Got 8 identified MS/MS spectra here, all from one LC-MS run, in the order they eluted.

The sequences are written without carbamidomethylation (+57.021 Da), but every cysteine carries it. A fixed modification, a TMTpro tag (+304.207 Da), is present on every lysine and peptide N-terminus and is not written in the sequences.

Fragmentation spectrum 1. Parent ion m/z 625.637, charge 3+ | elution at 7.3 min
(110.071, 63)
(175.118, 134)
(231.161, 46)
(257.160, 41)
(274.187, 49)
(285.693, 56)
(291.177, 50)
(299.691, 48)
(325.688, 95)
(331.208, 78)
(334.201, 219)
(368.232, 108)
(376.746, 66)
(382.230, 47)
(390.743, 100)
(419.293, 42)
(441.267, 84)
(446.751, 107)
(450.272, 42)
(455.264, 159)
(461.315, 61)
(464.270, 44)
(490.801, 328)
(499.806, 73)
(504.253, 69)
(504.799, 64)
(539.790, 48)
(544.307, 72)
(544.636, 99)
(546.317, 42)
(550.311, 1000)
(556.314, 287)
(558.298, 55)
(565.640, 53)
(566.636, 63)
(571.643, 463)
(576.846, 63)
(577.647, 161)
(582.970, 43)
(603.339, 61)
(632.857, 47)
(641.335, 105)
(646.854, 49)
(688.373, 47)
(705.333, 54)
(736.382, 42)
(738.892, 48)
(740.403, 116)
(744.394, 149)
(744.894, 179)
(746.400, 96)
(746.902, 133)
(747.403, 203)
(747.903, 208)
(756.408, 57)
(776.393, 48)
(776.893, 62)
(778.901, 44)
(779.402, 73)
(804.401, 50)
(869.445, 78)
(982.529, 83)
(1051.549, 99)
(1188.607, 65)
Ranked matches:
1. RHS[Phospho]LEVM[Oxidation]NSM[Oxidation]VR | 0.99
Modifications: phosphorylation on S3, oxidation on M7 and oxidation on M10
Protein match: Tyrosine-protein phosphatase non-receptor type 14 (PTPN14, Q15678)
Position in protein: 640-651
Peak identities: 110.071: imm. H, 175.118: y1, 231.161: b1^2+, 257.160: y2-17, 274.187: y2, 291.177: b2-17^2+, 299.691: b2^2+, 334.201: b3-98^2+, 390.743: b4-98^2+, 455.264: b5-98^2+, 461.315: b1, 504.253: b5^2+, 504.799: b6-98^2+, 558.298: y5-64, 705.333: y6-64, 804.401: y7-64

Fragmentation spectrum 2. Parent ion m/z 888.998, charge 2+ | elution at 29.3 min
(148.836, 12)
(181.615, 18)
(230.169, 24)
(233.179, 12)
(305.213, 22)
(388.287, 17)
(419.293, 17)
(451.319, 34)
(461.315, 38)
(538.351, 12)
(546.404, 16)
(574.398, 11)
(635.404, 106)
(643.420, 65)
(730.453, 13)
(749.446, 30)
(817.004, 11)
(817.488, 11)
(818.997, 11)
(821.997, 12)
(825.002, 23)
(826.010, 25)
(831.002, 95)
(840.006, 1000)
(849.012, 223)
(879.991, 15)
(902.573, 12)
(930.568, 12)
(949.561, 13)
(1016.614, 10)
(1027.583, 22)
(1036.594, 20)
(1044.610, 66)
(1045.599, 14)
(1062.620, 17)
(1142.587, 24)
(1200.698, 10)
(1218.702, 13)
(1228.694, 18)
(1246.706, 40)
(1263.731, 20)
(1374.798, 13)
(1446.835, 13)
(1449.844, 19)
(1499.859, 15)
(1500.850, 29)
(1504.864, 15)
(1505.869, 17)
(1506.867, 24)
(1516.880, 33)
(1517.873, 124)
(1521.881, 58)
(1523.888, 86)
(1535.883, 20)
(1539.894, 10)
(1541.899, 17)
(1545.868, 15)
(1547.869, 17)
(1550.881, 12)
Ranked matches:
1. RLS[Phospho]SSLNPSK | 0.95
Modifications: phosphorylation on S3
Protein match: Serine/threonine-protein kinase ATR (ATR, Q13535)
Position in protein: 433-442
Peak identities: 305.213: tag ion, 451.319: y1, 461.315: b1, 538.351: y2, 546.404: a2, 574.398: b2, 635.404: y3, 643.420: b3-98, 730.453: b4-98, 749.446: y4, 817.488: b5-98, 840.006: parent-98^2+, 879.991: parent-18^2+, 930.568: b6-98, 949.561: y6, 1036.594: y7, 1044.610: b7-98, 1142.587: b7, 1218.702: y9-98, 1228.694: b9-98

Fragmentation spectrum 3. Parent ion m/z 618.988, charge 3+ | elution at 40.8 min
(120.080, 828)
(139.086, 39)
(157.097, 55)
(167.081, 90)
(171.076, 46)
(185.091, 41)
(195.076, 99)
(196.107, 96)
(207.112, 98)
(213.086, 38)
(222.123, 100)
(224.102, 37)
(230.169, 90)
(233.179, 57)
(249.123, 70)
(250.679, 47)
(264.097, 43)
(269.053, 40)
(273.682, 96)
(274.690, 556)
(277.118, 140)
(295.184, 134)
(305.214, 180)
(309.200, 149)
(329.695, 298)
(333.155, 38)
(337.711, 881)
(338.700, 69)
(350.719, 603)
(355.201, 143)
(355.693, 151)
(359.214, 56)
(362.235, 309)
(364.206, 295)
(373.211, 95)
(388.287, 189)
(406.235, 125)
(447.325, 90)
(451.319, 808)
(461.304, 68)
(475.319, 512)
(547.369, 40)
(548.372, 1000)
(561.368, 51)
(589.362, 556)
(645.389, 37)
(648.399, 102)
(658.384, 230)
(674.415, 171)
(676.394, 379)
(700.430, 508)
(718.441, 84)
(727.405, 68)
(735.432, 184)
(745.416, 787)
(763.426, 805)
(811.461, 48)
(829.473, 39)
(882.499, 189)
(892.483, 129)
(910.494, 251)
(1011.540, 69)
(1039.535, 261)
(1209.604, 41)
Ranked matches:
1. GLNSSFETS[Phospho]PK | 0.95
Modifications: phosphorylation on S9
Protein match: Serine/threonine-protein kinase VRK3 (VRK3, Q8IV63)
Position in protein: 51-61
Peak identities: 120.080: imm. F, 249.123: internal FE-28, 269.053: internal TS[Phospho], 274.690: y2^2+, 277.118: internal FE, 305.214: tag ion, 309.200: y3-98^2+, 362.235: b1, 447.325: a2, 451.319: y1, 475.319: b2, 548.372: y2, 561.368: a3, 589.362: b3, 648.399: a4, 658.384: b4-18, 676.394: b4, 718.441: y4-98, 735.432: a5, 745.416: b5-18, 763.426: b5, 882.499: a6, 892.483: b6-18, 910.494: b6, 1011.540: a7, 1039.535: b7, 1209.604: b9-98

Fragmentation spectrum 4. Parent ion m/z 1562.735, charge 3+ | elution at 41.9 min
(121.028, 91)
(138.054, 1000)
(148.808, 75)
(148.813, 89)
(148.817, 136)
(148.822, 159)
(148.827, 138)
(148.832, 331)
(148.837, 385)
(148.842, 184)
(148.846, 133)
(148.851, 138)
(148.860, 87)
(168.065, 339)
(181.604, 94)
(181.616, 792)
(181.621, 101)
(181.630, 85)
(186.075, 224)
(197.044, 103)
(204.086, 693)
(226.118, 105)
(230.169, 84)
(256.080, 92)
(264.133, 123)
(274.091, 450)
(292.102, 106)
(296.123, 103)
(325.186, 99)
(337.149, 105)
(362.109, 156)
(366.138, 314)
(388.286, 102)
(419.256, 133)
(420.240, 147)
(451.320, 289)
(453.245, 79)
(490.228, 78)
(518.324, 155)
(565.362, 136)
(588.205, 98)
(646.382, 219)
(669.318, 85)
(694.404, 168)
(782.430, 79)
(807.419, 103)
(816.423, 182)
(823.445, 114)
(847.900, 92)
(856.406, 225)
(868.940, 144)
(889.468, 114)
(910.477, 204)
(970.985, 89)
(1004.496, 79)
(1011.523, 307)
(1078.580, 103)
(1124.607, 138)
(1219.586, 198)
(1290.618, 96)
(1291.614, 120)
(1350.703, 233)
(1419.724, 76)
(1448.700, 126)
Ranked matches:
1. NVQQDNSEAGTQPQVQTDAQQTSQSPPS[Phospho]PELTSEENK | 0.85
Modifications: phosphorylation on S28
Protein match: Heat shock protein 105 kDa (HSPH1, Q92598)
Position in protein: 530-566
Peak identities: 325.186: internal PQV, 362.109: internal PPS[Phospho], 419.256: b1, 451.320: y1, 453.245: internal QPQV, 518.324: b2, 565.362: y2, 588.205: internal PPS[Phospho]PE, 646.382: b3, 669.318: internal PQVQTD, 694.404: y3, 807.419: y12-98^2+, 823.445: y4, 847.900: y12-17^2+, 856.406: y12^2+, 889.468: b5, 910.477: y5, 1011.523: y6, 1124.607: y7, 1219.586: b8, 1290.618: b9, 1291.614: b9 isotope, 1350.703: y9, 1419.724: y10-98, 1448.700: b11

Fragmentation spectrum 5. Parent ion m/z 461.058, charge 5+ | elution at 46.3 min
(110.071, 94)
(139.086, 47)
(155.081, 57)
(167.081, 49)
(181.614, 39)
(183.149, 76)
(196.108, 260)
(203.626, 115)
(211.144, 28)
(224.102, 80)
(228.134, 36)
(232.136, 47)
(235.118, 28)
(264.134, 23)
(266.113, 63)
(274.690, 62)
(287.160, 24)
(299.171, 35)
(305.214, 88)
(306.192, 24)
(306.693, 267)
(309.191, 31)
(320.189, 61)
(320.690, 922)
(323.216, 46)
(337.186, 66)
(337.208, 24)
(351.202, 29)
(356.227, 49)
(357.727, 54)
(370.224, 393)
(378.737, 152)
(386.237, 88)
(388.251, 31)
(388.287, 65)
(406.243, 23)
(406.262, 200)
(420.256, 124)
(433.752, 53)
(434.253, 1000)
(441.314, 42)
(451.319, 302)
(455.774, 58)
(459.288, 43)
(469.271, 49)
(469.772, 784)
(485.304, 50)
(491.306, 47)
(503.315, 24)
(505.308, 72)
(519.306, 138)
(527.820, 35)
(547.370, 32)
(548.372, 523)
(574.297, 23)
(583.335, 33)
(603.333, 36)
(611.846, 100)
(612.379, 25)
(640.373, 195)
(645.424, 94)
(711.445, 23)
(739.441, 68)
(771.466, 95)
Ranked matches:
1. TPHVQAVQGPLGS[Phospho]PPK | 0.99
Modifications: phosphorylation on S13
Protein match: Plectin (PLEC, Q15149)
Position in protein: 113-128
Peak identities: 110.071: imm. H, 155.081: internal GP, 183.149: internal PL-28, 211.144: internal PL, 228.134: internal VQ, 235.118: internal PH, 274.690: y2^2+, 299.171: internal VQA, 305.214: tag ion, 320.690: b3^2+, 323.216: y3^2+, 357.727: y4-98^2+, 370.224: b4^2+, 386.237: y5-98^2+, 406.262: b1, 434.253: b5^2+, 451.319: y1, 469.772: b6^2+, 485.304: b2-18, 491.306: y7-98^2+, 503.315: b2, 519.306: b7^2+, 548.372: y2, 583.335: b8^2+, 603.333: b9-17^2+, 611.846: b9^2+, 612.379: a3, 640.373: b3, 645.424: y3, 711.445: a4, 739.441: b4, 771.466: y5-98

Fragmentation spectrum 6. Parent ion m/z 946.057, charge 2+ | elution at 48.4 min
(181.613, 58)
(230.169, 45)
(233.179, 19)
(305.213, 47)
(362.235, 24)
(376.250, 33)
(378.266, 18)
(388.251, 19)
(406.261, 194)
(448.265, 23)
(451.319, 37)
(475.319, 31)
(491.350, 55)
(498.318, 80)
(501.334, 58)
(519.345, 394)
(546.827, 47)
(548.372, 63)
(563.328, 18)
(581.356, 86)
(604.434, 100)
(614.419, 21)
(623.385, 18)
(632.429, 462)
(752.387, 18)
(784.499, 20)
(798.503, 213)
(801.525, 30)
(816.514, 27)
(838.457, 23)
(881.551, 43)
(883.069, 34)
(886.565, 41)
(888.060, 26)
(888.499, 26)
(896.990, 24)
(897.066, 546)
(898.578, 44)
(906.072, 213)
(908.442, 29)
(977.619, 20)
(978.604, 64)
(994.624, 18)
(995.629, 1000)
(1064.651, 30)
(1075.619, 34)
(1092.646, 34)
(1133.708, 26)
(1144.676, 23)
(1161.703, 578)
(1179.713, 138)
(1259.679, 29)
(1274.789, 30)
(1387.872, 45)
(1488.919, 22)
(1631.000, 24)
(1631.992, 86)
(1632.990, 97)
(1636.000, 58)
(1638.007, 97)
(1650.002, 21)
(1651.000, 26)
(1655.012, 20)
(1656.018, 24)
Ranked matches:
1. TLIPS[Phospho]PPPRPK | 0.99
Modifications: phosphorylation on S5
Protein match: ADP-ribosylation factor-binding protein GGA3 (GGA3, Q9NZ52)
Position in protein: 155-165
Peak identities: 305.213: tag ion, 378.266: a1, 406.261: b1, 448.265: internal PPPR, 451.319: y1, 491.350: a2, 498.318: y6^2+, 501.334: b2-18, 519.345: b2, 548.372: y2, 581.356: y8-98^2+, 604.434: a3, 614.419: b3-18, 623.385: b9-98^2+, 632.429: b3, 784.499: y4-17, 798.503: b5-98, 801.525: y4, 881.551: y5-17, 897.066: parent-98^2+, 898.578: y5, 978.604: y6-17, 995.629: y6, 1064.651: y7-98, 1161.703: y8-98, 1259.679: y8, 1274.789: y9-98, 1387.872: y10-98

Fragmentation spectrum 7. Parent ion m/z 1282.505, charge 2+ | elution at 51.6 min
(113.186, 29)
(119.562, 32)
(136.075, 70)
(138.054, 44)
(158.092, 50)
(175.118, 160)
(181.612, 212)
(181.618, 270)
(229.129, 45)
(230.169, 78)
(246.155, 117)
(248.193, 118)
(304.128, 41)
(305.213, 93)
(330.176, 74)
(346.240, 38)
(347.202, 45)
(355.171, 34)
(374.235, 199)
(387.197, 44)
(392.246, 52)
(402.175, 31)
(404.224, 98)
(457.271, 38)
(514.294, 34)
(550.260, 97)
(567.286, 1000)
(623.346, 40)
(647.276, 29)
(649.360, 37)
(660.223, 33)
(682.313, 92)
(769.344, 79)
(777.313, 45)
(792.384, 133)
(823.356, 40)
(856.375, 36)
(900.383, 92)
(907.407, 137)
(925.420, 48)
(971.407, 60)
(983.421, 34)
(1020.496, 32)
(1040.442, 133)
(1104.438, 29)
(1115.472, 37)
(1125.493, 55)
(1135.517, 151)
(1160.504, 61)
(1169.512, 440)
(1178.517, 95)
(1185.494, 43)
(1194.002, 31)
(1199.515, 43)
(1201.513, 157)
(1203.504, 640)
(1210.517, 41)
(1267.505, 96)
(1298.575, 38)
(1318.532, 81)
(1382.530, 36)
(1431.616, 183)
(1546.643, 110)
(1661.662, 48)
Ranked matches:
1. S[Phospho]M[Oxidation]GYDDLDYGM[Oxidation]MSDYGTAR | 0.99
Modifications: phosphorylation on S1, oxidation on M2 and oxidation on M11
Protein match: Catenin delta-1 (CTNND1, O60716)
Position in protein: 288-306
Peak identities: 136.075: imm. Y, 158.092: y1-17, 175.118: y1, 229.129: y2-17, 246.155: y2, 305.213: tag ion, 330.176: y3-17, 347.202: y3, 387.197: y4-17, 404.224: y4, 550.260: y5-17, 567.286: y5, 682.313: y6, 769.344: y7, 856.375: b5-98, 900.383: y8, 971.407: b6-98, 983.421: y9-64, 1040.442: y10-64, 1104.438: y10, 1199.515: b8-98, 1203.504: y11-64, 1267.505: y11, 1318.532: y12-64, 1382.530: y12, 1431.616: y13-64, 1546.643: y14-64, 1661.662: y15-64

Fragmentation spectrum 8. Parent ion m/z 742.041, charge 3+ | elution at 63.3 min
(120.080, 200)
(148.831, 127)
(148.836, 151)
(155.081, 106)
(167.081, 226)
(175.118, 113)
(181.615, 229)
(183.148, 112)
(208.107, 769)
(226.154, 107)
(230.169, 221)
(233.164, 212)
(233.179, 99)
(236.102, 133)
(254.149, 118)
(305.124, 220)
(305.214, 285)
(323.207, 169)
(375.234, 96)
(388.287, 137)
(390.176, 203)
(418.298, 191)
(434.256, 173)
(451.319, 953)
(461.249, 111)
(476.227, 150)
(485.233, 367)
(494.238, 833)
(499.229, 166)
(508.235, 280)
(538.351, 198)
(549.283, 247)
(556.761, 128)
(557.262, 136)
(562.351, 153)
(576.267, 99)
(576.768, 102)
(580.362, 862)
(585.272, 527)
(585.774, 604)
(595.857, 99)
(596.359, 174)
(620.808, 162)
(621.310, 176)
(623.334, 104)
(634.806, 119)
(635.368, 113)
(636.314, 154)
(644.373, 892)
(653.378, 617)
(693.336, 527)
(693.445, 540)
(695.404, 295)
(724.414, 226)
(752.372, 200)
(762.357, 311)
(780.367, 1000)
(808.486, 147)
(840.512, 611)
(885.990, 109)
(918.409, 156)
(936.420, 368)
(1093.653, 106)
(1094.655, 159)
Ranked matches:
1. EDSGSSS[Phospho]PPGVFLEK | 0.85
2. EDSGSS[Phospho]SPPGVFLEK | 0.15
Modifications: phosphorylation on S7
Protein match: Rho GTPase-activating protein 39 (ARHGAP39, Q9C0H5)
Position in protein: 167-181
Peak identities (first sequence): 120.080: imm. F, 254.149: internal PGV, 305.214: tag ion, 434.256: b1, 451.319: y1, 549.283: b2, 562.351: y2-18, 580.362: y2, 595.857: y8^2+, 636.314: b3, 693.336: b4, 693.445: y3, 752.372: a5, 762.357: b5-18, 780.367: b5, 840.512: y4, 936.420: b7-98, 1093.653: y7

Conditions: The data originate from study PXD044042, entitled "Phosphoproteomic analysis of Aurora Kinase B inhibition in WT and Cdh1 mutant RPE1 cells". The biological source of the sample is Homo sapiens. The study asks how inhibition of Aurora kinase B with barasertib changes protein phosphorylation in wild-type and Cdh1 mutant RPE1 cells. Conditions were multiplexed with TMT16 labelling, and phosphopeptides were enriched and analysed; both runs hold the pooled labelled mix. Recorded for this sample: strain: RPE1; material: cells; tmt mix: wild type and Cdh1 mutant, barasertib and untreated. Proteins were proteolysed with trypsin. Acquisition: HCD on Orbitrap Eclipse.